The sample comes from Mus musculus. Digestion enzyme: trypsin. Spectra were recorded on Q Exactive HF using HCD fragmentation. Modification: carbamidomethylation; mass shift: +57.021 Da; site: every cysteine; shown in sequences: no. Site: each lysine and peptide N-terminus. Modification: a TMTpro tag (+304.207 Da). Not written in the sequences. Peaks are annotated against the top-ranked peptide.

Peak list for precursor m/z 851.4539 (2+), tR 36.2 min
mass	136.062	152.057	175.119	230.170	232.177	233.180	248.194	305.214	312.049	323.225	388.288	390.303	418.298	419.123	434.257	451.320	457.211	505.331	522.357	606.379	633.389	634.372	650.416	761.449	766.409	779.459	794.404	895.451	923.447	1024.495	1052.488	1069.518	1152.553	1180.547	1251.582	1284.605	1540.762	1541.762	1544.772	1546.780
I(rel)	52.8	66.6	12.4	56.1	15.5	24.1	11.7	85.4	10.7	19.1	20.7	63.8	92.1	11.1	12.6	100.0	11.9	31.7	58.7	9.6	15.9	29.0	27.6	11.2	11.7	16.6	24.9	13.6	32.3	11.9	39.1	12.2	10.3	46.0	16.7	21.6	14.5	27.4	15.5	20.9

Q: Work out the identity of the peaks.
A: 451.320 y1, 418.298 b1, 305.214 tag ion, 390.303 a1, 522.357 y2, 1180.547 b7, 1052.488 b6, 923.447 b5, 505.331 b2, 634.372 b3, 650.416 y3, 794.404 b4, 1284.605 y8, 1251.582 b8, 779.459 y4, 633.389 y3-NH3, 895.451 a5, 1024.495 a6, 766.409 a4, 761.449 y4-H2O, 419.123 int. ECE, 1152.553 a7, 606.379 a3

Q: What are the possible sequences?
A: LSECEEQAK [almost certain]

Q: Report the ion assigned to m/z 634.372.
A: m/z 634.372 is b3: the first 3 residues (LSE), charge 1+.

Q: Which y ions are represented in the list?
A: y1, y2, y3, y4 and y8.

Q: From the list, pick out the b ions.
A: b1, b2, b3, b4, b5, b6, b7 and b8.

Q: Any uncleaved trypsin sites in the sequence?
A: Count: 0.